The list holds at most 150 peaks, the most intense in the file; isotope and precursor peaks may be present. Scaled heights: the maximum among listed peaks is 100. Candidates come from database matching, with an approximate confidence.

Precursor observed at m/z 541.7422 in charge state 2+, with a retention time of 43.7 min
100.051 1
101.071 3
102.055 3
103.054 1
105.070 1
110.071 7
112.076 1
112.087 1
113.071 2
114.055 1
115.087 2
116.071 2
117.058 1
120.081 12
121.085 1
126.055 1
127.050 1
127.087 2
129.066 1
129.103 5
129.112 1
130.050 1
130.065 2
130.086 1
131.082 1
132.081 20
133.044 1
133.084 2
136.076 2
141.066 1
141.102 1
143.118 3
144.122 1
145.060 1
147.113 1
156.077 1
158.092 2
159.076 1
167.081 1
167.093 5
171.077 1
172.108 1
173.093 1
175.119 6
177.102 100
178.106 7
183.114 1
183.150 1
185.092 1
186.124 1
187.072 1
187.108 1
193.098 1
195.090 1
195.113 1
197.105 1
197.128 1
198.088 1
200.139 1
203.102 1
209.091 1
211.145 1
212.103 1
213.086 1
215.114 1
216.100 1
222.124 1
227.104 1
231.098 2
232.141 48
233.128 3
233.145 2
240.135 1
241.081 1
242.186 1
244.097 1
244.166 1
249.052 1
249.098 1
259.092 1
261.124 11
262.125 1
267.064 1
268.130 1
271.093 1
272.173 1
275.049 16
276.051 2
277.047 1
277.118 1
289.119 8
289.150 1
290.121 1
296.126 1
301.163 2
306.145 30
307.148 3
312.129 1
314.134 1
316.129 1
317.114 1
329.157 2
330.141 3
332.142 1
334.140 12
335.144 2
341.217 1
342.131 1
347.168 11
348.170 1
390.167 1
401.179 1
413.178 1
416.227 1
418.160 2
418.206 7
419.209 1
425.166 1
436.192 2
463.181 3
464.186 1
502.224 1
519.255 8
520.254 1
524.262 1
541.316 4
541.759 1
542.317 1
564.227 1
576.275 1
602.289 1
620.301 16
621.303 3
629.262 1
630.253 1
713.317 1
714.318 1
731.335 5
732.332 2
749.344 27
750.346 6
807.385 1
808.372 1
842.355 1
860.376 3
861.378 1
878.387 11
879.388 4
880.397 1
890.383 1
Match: (cam)-FEETTADGR, 85%
PTMs: carbamidomethylation on the N-terminus
Chemical formula: C44H67N13O19
Error: +2.1 ppm
Intensity explained: 70%
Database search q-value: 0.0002
Protein: Fatty acid-binding protein 5 (FABP5, Q01469)
Protein positions: 73-81
Protein's organism: Homo sapiens
Order not shown by the fragments: none
Explained peaks:
102.06	Imm-E
112.09	Imm-R-NH3
120.08	Imm-F
121.09	Imm-F 13C
129.11	Imm-R
158.09	y1-NH3
159.08	int(AD-CO)
173.09	int(TA)
175.12	y1
177.10	a1
178.11	a1 13C
185.09	int(TT-H2O)
187.07	int(AD)
203.10	int(TT)
213.09	int(ET-H2O)
215.11	y2-NH3
231.10	int(ET)
232.14	y2
233.15	y2 13C
241.08	int(EE-H2O)
259.09	int(EE)
306.15	a2
307.15	a2 13C
316.13	b2-H2O
329.16	y3-H2O
330.14	y3-NH3
334.14	b2
335.14	b2 13C
347.17	y3
348.17	y3 13C
401.18	y4-NH3
418.21	y4
419.21	y4 13C
463.18	b3
464.19	b3 13C
502.22	y5-NH3
519.26	y5
520.25	y5 13C
564.23	b4
602.29	y6-H2O
620.30	y6
621.30	y6 13C
731.34	y7-H2O
732.33	y7-H2O 13C
749.34	y7
750.35	y7 13C
860.38	y8-H2O
861.38	y8-H2O 13C
878.39	y8
879.39	y8 13C
880.40	y8 13C2

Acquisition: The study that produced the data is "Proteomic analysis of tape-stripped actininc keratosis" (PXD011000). The material is from Homo sapiens. The study evaluates tape stripping of the stratum corneum as a non-invasive way to profile the skin proteome in actinic keratosis. Tape strips from lesional and normal skin of five patients were analysed by label-free LC-MS/MS, each in two technical replicate injections. Experimental condition: material: skin stratum corneum (tape strip); clinical group: actinic keratosis lesion. The protein sample was treated with trypsin for digestion. The spectra come from Q Exactive, and fragmentation was by HCD.